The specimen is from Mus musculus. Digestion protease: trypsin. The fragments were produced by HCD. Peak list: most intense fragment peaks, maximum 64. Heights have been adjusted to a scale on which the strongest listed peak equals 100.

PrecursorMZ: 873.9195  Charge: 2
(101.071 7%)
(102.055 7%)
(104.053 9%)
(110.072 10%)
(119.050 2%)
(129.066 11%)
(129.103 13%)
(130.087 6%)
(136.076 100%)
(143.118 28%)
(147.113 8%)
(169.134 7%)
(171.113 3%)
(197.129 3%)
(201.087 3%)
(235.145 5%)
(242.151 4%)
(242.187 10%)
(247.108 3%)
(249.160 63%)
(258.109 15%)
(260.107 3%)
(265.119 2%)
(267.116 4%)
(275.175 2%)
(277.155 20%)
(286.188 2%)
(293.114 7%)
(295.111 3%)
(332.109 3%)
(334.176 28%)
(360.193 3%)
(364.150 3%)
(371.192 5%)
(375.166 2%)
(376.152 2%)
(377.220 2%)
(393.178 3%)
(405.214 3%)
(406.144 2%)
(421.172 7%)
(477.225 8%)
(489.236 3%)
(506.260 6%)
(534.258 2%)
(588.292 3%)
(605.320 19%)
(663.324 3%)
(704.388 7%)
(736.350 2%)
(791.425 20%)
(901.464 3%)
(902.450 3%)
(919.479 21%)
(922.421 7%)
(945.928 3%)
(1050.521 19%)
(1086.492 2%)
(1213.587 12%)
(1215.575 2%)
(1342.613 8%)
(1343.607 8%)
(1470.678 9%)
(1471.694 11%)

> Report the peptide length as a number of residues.
15 residues in total.

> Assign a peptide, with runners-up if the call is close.
YLGAEYMQSVGNMRK
How sure: secure, 99%

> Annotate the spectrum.
imm(Q): 101.071
imm(E): 102.055
imm(M): 104.053
internal GA: 129.066
y1-18: 129.103
y1-17: 130.087
imm(Y): 136.076
internal LG-28: 143.118
y1: 147.113
internal LG: 171.113
internal AE: 201.087
internal LGA: 242.151
a2: 249.160
internal GAE: 258.109
internal MQ: 260.107
internal EY-28: 265.119
internal YM-28: 267.116
b2: 277.155
y2-17: 286.188
internal EY: 293.114
internal YM: 295.111
b3: 334.176
internal AEY: 364.150
internal LGAE: 371.192
a4: 377.220
b4: 405.214
internal GAEY: 421.172
a5: 506.260
b5: 534.258
y5-17: 588.292
y5: 605.320
y6: 704.388
y7: 791.425
y8-18: 901.464
y8-17: 902.450
y8: 919.479
y9: 1050.521
y10: 1213.587
y13: 1470.678
y13 isotope: 1471.694

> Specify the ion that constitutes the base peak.
m/z 136.076 is due to imm(Y), that is, the immonium ion of tyrosine.

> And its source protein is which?
Serotransferrin (Tf, Q921I1), residues 668 to 682.

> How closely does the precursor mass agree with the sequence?
Against the calculated m/z of 873.9187, the error is +0.9 ppm.